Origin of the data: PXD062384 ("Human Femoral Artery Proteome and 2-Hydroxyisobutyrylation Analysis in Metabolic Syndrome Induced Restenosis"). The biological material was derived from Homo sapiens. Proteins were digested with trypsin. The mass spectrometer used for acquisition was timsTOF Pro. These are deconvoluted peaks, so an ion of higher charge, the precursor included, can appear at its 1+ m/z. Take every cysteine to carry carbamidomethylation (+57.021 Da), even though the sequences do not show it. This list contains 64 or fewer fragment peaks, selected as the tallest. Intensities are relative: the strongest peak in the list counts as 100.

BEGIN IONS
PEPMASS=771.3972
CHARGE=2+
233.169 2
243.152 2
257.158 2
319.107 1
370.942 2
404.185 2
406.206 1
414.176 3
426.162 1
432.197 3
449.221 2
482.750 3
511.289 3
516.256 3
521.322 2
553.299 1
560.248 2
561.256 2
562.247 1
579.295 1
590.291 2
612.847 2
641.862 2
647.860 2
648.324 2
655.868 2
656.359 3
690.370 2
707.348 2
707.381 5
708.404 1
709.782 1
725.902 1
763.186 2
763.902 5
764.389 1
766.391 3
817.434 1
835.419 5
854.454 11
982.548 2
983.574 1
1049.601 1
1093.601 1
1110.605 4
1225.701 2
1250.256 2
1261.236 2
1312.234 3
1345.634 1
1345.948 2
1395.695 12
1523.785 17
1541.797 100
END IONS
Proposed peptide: CASLQKFGERAFK
Confidence: 0.99
PTMs: only the fixed ones
Elemental formula: C68H108N20O19S
Precursor mass error: -1.4 ppm
Intensity explained: 63%
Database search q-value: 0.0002
Protein: Albumin (ALB, P02768)
Location: 224-236
Order not fixed by the main ion series: C1-A2, G8-E9, R10-F12
Interpreted peaks: 319.107 (b3), 414.176 (b4-H2O), 432.197 (b4), 521.322 (y4), 560.248 (b5), 655.868 (y11++), 690.370 (y6-NH3), 707.381 (y6), 835.419 (b7), 854.454 (y7), 982.548 (y8), 1110.605 (y9), 1395.695 (b12), 1541.797 (prec)